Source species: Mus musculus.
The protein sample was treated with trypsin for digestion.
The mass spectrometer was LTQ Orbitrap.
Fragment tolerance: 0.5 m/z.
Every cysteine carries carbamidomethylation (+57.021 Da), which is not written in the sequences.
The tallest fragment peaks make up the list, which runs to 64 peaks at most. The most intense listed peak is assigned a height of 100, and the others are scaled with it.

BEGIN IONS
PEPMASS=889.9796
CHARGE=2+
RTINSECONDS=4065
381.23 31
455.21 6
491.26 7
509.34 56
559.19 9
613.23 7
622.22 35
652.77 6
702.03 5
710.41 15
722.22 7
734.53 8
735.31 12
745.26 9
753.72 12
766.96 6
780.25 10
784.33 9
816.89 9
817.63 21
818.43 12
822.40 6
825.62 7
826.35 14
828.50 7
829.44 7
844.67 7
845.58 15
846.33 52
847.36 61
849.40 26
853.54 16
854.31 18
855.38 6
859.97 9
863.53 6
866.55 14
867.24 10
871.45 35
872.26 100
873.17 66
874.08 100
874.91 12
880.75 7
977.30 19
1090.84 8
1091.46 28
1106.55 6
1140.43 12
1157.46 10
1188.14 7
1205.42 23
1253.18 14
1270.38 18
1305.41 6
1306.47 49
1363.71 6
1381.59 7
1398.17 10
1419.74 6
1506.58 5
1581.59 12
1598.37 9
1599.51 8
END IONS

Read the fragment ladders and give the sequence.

The uncharged mass of the precursor at m/z 889.9796 (2+) is 1777.945 Da.

Start at 19.018 (water plus a proton) and follow the y series from the C-terminus:
y 381.23: +362.21 = residues not identified by this step
y 509.34: +128.11 = K/Q
y 622.22: +112.88 = L/I
y 735.31: +113.09 = L/I
y 849.40: +114.09 = N
y 977.30: +127.90 = K/Q
y 1091.46: +114.16 = N
y 1205.42: +113.96 = N
y 1306.47: +101.05 = T
y 1419.74: +113.27 = L/I
y 1506.58: +86.84 = S
MH+ minus the last y ion: 272.37 = residues not identified by this step

With a proton (1.007) as the starting point, the b ladder from the N-terminus reads:
b 1157.46: +1156.45 = residues not identified by this step
b 1270.38: +112.92 = L/I

These singly charged ions give only part of the sequence: [272.37 Da]SLTNN(K/Q)NLL(K/Q)[362.21 Da]. L = Leu or Ile.

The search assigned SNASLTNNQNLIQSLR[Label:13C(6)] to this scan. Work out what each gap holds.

SNA accounts for the 272.37 gap (calc. 272.112).
SLR[Label:13C(6)] accounts for the 362.21 gap (calc. 362.237).
Total: 1777.938 Da calculated, 1777.945 Da from the precursor.

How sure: almost certain
Annotated peaks: 381.23: y3, 455.21: b5-H2O, 491.26: y4-H2O, 509.34: y4, 622.22: y5, 710.41: y12^2, 735.31: y6, 753.72: y13^2, 784.33: b8-H2O, 846.33: y15^2, 849.40: y7, 880.75: precursor-H2O^2, 977.30: y8, 1091.46: y9, 1140.43: b11-NH3, 1157.46: b11, 1205.42: y10, 1270.38: b12, 1306.47: y11, 1381.59: b13-NH3, 1419.74: y12, 1506.58: y13, 1581.59: b15-NH3